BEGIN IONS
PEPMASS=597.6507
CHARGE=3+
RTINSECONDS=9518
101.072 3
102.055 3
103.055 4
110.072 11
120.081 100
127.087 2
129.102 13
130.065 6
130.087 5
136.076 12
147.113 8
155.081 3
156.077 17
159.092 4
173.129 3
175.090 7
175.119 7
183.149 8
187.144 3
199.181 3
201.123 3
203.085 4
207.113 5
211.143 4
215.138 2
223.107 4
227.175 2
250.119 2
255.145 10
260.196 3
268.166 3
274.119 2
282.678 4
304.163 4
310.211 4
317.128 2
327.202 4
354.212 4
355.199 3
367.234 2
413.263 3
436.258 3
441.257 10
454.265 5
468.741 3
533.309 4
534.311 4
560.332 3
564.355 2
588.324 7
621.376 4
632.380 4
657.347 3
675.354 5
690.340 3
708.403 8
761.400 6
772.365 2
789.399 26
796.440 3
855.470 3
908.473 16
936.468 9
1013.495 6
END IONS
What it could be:
#1 RVNAFSNFFSGPIVVH (confidence 99%)
Mods: none
Elemental formula: C84H123N23O21
Monoisotopic mass: 1789.9264 Da
Bonds covered: 11 of 15
Protein: Receptor-type tyrosine-protein phosphatase C (PTPRC, P08575)
Position in protein: 837-852
Species: Homo sapiens
Residues whose order the peaks leave open: R1-A4, P12-I13
Peak annotations: 120.081 is b2-NH3++; 789.399 is b7; 156.077 is y1; 908.473 is a8; 110.072 is H immonium; 255.145 is y2; 441.257 is b4; 936.468 is b8; 708.403 is y7; 183.149 is int(PI-CO); 588.324 is b5; 761.400 is a7; 675.354 is b6; 211.143 is int(PI); 354.212 is y3; 282.678 is y5++; 621.376 is y6; 310.211 is int(PIV); 657.347 is b6-H2O; 355.199 is int(SGPI); 268.166 is int(GPI); 155.081 is int(GP); 413.263 is a4; 855.470 is y8; 560.332 is a5; 468.741 is b8++; 367.234 is int(GPIV); 564.355 is y5; 772.365 is b7-NH3; 127.087 is int(GP-CO)

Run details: The specimen is from Homo sapiens. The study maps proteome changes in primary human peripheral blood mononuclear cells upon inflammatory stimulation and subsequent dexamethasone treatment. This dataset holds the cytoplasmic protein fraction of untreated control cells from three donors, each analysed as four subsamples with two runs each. Experimental condition: material: peripheral blood mononuclear cells; treatment: untreated control; extract: cytoplasmic proteins; method: LC-MS/MS, Q Exactive. The fragmentation method was HCD.